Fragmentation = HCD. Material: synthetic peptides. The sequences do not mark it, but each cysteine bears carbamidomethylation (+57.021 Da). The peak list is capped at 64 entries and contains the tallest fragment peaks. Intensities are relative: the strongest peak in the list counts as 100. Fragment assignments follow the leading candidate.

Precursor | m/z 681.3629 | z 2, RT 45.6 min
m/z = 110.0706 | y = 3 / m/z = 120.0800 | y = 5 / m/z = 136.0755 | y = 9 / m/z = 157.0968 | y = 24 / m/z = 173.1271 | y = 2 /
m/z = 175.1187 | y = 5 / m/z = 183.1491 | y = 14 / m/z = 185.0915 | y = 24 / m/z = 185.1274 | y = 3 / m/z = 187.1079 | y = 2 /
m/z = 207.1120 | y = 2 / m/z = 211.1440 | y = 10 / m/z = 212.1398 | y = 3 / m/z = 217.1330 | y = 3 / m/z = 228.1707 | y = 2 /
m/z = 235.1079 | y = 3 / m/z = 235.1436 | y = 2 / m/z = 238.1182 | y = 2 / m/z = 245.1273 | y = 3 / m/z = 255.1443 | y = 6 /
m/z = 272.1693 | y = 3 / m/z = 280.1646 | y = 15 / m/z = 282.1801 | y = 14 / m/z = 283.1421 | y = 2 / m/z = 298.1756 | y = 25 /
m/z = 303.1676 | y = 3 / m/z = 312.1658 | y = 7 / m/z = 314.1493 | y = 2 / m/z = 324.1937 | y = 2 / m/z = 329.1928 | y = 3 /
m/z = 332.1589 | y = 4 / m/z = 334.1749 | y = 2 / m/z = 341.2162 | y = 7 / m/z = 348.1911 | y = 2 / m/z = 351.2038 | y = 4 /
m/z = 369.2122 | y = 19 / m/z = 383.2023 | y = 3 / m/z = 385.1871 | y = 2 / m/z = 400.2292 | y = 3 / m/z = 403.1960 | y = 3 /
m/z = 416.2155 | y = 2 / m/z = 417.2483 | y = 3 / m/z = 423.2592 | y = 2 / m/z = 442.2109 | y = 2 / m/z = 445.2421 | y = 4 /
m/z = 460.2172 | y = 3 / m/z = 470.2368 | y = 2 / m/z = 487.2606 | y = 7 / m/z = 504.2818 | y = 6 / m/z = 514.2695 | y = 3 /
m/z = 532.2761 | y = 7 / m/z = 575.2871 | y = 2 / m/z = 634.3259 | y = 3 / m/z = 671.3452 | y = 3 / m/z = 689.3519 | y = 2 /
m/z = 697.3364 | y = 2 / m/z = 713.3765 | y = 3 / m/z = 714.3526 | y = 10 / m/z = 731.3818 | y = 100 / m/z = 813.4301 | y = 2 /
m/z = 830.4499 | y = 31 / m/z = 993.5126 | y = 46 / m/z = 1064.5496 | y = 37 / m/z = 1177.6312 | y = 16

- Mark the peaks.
  175.1187 is y1, 272.1693 is y2, 329.1928 is y3, 400.2292 is y4, 487.2606 is y5, 634.3259 is y6, 731.3818 is y7, 830.4499 is y8, 993.5126 is y9, 1064.5496 is y10, 1177.6312 is y11, 185.0915 is b2, 298.1756 is b3, 369.2122 is b4, 532.2761 is b5, 255.1443 is y2-NH3, 312.1658 is y3-NH3, 383.2023 is y4-NH3, 470.2368 is y5-NH3, 713.3765 is y7-H2O, 714.3526 is y7-NH3, 813.4301 is y8-NH3, 280.1646 is b3-H2O, 351.2038 is b4-H2O, 514.2695 is b5-H2O, 157.0968 is a2, 341.2162 is a4, 504.2818 is a5, 183.1491 is internal PL-CO, 185.1274 is internal LA, 207.1120 is internal AY-CO, 211.1440 is internal PL, 217.1330 is internal PF-CO, 235.1079 is internal AY, 245.1273 is internal PF, 282.1801 is internal PLA, 314.1493 is internal PFS-H2O, 332.1589 is internal PFS, 334.1749 is internal AYV, 348.1911 is internal LAY, 403.1960 is internal PFSA, 445.2421 is internal PLAY, 460.2172 is internal PFSAG, 120.0800 is Imm-F, 136.0755 is Imm-Y

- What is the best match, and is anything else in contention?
  SPLAYVPFSAGPR
ID confidence: 0.99

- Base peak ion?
  The annotation at m/z 731.3818 is y7, which stands for the last 7 residues (PFSAGPR), charge 1+.

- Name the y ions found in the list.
  y1, y2, y3, y4, y5, y6, y7, y8, y9, y10 and y11.

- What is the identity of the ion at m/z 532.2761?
  The signal at m/z 532.2761 is annotated b5: the first 5 residues (SPLAY), charge 1+.

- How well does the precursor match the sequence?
  The m/z should be 681.3642 in theory, so the error is -2.0 ppm.